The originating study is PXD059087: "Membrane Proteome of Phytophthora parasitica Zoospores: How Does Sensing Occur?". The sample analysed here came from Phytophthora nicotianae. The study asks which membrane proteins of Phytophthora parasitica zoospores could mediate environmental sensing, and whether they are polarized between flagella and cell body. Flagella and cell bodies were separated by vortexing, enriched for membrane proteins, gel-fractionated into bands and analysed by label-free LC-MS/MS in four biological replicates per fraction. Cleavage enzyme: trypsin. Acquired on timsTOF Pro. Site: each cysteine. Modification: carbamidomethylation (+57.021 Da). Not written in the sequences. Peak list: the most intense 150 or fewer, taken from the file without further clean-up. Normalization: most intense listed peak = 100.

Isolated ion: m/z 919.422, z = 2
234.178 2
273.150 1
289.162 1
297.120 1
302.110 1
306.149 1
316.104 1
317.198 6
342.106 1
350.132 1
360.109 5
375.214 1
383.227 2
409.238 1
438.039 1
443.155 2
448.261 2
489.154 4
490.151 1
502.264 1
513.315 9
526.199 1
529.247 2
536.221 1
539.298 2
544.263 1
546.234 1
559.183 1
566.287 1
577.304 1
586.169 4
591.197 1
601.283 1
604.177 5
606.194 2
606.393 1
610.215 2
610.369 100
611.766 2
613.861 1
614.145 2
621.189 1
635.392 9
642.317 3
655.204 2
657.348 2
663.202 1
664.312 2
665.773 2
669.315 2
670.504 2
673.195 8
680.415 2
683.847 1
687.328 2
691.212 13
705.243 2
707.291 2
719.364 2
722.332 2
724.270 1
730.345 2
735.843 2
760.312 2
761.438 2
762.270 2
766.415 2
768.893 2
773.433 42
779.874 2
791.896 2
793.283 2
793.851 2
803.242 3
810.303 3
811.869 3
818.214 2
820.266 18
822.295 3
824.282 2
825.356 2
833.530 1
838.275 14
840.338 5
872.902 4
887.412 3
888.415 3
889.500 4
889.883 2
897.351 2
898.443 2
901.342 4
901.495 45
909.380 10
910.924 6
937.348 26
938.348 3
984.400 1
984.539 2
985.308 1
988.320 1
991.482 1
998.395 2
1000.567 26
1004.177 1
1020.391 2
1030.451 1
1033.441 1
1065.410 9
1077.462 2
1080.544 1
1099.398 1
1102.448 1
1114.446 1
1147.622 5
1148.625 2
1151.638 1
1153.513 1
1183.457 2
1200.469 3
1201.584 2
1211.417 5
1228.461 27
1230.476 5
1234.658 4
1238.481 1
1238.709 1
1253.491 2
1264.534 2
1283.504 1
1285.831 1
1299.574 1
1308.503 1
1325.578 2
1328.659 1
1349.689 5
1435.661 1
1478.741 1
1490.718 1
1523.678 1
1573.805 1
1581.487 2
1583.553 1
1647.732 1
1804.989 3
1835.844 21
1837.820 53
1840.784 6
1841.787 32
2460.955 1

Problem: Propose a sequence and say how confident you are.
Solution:
#1 DDEEDSFVQYPPVAAR (99%)

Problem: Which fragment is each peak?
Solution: 317.198 (y3), 360.109 (b3), 489.154 (b4), 513.315 (y5), 586.169 (b5-H2O), 604.177 (b5), 610.369 (y6), 673.195 (b6-H2O), 691.212 (b6), 773.433 (y7), 820.266 (b7-H2O), 838.275 (b7), 901.495 (y8), 910.924 (precursor-NH3++), 937.348 (b8), 938.348 (b8 13C), 1000.567 (y9), 1065.410 (b9), 1147.622 (y10), 1148.625 (y10 13C), 1200.469 (a10), 1228.461 (b10), 1234.658 (y11), 1308.503 (b11-NH3), 1349.689 (y12), 1478.741 (y13)